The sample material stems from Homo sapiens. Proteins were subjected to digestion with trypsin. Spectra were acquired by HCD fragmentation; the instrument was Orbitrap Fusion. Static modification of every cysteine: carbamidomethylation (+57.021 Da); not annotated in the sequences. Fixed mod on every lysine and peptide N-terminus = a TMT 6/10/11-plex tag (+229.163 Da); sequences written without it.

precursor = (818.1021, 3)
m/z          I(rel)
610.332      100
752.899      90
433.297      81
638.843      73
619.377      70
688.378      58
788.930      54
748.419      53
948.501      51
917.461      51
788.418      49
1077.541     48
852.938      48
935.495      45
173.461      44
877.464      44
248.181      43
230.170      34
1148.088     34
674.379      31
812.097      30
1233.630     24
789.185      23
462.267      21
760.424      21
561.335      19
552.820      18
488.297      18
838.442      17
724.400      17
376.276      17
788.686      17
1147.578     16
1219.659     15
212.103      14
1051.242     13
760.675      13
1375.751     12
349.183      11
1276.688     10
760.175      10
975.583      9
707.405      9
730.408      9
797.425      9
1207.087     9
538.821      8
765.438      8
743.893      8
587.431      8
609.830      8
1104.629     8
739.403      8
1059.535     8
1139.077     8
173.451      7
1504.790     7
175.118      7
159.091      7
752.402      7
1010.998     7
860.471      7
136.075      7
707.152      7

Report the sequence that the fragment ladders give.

The neutral mass calculated from the precursor m/z 818.1021 and charge 3+ is 2451.284 Da.

y ions: C-terminus first, starting mass water plus a proton (19.018):
y1 376.276: +357.258 = K(+229.16)
y2 433.297: +57.021 = G
y3 619.377: +186.080 = W
y4 748.419: +129.042 = E
y5 877.464: +129.045 = E
y6 948.501: +71.037 = A
y7 1077.541: +129.040 = E
y? 1233.630: +156.089 = maybe R, or G + V; order not shown
The gap from the last y ion to the whole peptide (MH+) is 1218.66, which corresponds to unidentified residues

Series: b; read from: N-terminus; start: a proton (1.007):
b1 587.431: +586.424 = K(+229.16) with the terminal +229.16
b? 975.583: +388.152 = unidentified residues
b? 1104.629: +129.046 = E
b? 1219.659: +115.030 = possibly D
b? 1276.688: +57.029 = G
b? 1375.751: +99.063 = V
b? 1504.790: +129.039 = E

Putting the steps together: K[388.152 Da]E[115.030 Da]GVEAEEWGK. This is not a full sequence.

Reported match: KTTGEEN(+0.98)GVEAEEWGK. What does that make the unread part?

The gap of 388.152 is TTGE, calculated 388.159.
The gap of 115.030 is N(+0.98), calculated 115.027.
The whole peptide comes to 2451.274 Da, against 2451.284 measured.

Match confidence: very strong
Ions assigned: 376.276 y(1), 433.297 y(2), 619.377 y(3), 748.419 y(4), 877.464 y(5), 948.501 y(6), 1077.541 y(7), 1233.630 y(9), 587.431 b(1), 975.583 b(5), 488.297 b(5)(2+), 1104.629 b(6), 552.820 b(6)(2+), 1219.659 b(7), 610.332 b(7)(2+), 1276.688 b(8), 638.843 b(8)(2+), 1375.751 b(9), 688.378 b(9)(2+), 1504.790 b(10), 752.899 b(10)(2+), 788.418 b(11)(2+), 852.938 b(12)(2+), 917.461 b(13)(2+), 730.408 y(4)-18, 1059.535 y(7)-18, 743.893 b(10)-18(2+), 812.097 parent-18(3+), 159.091 immonium W, 230.170 intact tag